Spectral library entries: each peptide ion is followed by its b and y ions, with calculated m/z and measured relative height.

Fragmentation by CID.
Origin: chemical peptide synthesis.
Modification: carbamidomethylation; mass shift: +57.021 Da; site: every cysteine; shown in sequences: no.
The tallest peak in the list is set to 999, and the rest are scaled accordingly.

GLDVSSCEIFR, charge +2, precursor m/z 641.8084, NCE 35
286.140 330 b3
322.187 320 y2
385.208 220 b4
435.271 80 y3
449.708 20 y7^2
472.240 160 b5
499.242 60 y8^2
556.756 170 y9^2
559.272 80 b6
564.314 90 y4
613.298 70 y10^2
719.303 30 b7
724.345 190 y5
811.377 350 y6
848.345 60 b8
898.409 999 y7
961.430 220 b9
997.477 120 y8
1108.498 110 b10
1112.504 110 y9

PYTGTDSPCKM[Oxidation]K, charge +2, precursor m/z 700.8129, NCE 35
261.123 138 b2
294.148 138 y2
362.171 108 b3
419.193 31 b4
422.243 77 y3
441.196 15 y7^2
520.240 108 b5
554.242 31 b10^2
570.755 907 y10^2
582.274 61 y4
627.760 169 b11^2
635.267 830 b6
652.286 645 y11^2
679.327 507 y5
722.299 46 b7
766.359 999 y6
881.386 154 y7
982.433 92 y8
1039.455 307 y9
1107.478 307 b10
1140.502 384 y10
1254.513 61 b11
1303.566 15 y11

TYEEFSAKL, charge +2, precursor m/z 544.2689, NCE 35
260.197 80 y2
265.118 310 b2
331.234 40 y3
394.161 90 b3
412.213 20 y7^2
418.266 120 y4
478.722 320 b8^2
493.745 40 y8^2
523.203 90 b4
565.334 130 y5
670.272 90 b5
694.377 220 y6
757.304 30 b6
823.420 999 y7
828.341 180 b7
956.436 190 b8
986.483 20 y8

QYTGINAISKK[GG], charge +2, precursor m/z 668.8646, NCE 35
261.156 30 y1
292.129 10 b2
389.251 30 y2
476.283 100 y3
523.304 20 y9^2
563.282 10 b5
589.367 50 y4
604.835 10 y10^2
660.404 999 y5
774.447 110 y6
861.446 10 b8
944.552 20 y8
1045.600 40 y9
1076.573 10 b10
1208.663 10 y10

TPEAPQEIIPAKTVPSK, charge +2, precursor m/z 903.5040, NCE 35
328.150 40 b3
331.198 350 y3
399.187 120 b4
430.266 40 y4
496.240 10 b5
531.314 70 y5
624.299 30 b6
655.888 10 y12^2
659.409 50 y6
704.414 380 y13^2
730.446 40 y7
738.409 40 b14^2
739.932 490 y14^2
753.341 90 b7
786.935 10 b15^2
804.454 230 y15^2
827.499 999 y8
830.451 30 b16^2
852.980 140 y16^2
866.425 150 b8
940.583 320 y9
979.509 450 b9
1053.667 160 y10
1147.599 30 b11
1182.709 120 y11
1275.694 30 b12
1310.768 30 y12
1376.742 20 b13
1407.821 619 y13
1475.810 569 b14
1478.858 50 y14
1607.900 20 y15

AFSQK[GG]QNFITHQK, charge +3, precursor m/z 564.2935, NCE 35
219.113 90 b2
257.143 20 y4^2
275.171 30 y2
306.145 10 b3
313.685 20 y5^2
402.704 20 b6^2
412.230 20 y3
434.203 10 b4
444.240 50 y7^2
459.725 30 b7^2
508.270 60 y8^2
513.278 160 y4
533.259 100 b8^2
626.362 160 y5
629.339 90 y9^2
676.341 40 b5
693.368 80 y10^2
708.855 60 b11^2
736.884 999 y11^2
772.884 80 b12^2
773.430 30 y6
804.400 10 b6
810.418 50 y12^2
887.473 20 y7
918.443 20 b7
1065.511 10 b8

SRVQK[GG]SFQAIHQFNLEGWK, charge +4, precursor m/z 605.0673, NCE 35
244.140 130 b2
267.484 10 b6^3
316.674 20 y5^2
333.192 20 y2
343.209 140 b3
357.206 220 b5^2
359.193 20 b8^3
373.695 40 y6^2
382.872 70 b9^3
386.861 20 y9^3
390.214 170 y3
400.722 130 b6^2
420.567 50 b10^3
424.556 20 y10^3
447.229 60 y7^2
448.235 80 y11^3
466.253 150 b11^3
471.267 759 b4
474.257 340 b7^2
508.939 140 b12^3
511.259 110 y8^2
519.256 170 y4
538.286 150 b8^2
539.944 160 y13^3
557.962 100 b13^3
568.955 100 y14^3
573.804 110 b9^2
579.788 430 y9^2
595.976 480 b14^3
630.346 80 b10^2
632.340 110 y5
633.671 110 b15^3
636.330 160 y10^2
649.667 250 y15^3
671.849 400 y11^2
676.685 120 b16^3
692.353 60 y16^3
695.692 30 b17^3
698.876 430 b11^2
713.405 200 b5
725.376 220 y17^3
735.878 999 y12^2
746.383 200 y6
757.719 50 b18^3
762.905 100 b12^2
777.410 60 y18^3
800.437 150 b6
809.412 799 y13^2
836.439 70 b13^2
852.928 500 y14^2
893.452 200 y7
947.506 40 b7
950.003 30 b15^2
973.997 140 y15^2
1014.524 30 b16^2
1021.510 90 y8
1043.035 60 b17^2
1158.569 50 y9
1271.653 20 y10

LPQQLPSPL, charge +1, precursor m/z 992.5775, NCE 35
339.203 20 b3
413.239 100 y4
467.261 360 b4
526.324 80 y5
580.345 999 b5
654.382 20 y6
677.398 30 b6
764.430 330 b7
782.441 30 y7
861.483 30 b8
879.493 100 y8

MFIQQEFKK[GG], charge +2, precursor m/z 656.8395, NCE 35
261.156 60 y1
279.116 639 b2
389.251 340 y2
392.200 330 b3
397.214 20 y5^2
461.243 70 y6^2
517.785 879 y7^2
520.259 180 b4
526.765 70 b8^2
536.319 569 y3
591.319 539 y8^2
648.317 909 b5
665.362 370 y4
777.360 250 b6
793.420 839 y5
921.479 999 y6
924.428 150 b7
1034.563 589 y7
1052.523 40 b8
1181.631 50 y8

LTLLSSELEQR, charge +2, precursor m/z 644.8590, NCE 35
215.139 40 b2
303.178 120 y2
328.223 120 b3
432.220 240 y3
441.307 160 b4
481.251 10 y8^2
528.339 140 b5
537.793 260 y9^2
545.304 220 y4
588.317 40 y10^2
615.371 30 b6
674.347 140 y5
744.414 100 b7
761.379 430 y6
848.411 999 y7
857.498 90 b8
961.495 320 y8
986.540 70 b9
1074.579 180 y9
1114.599 50 b10
1175.627 10 y10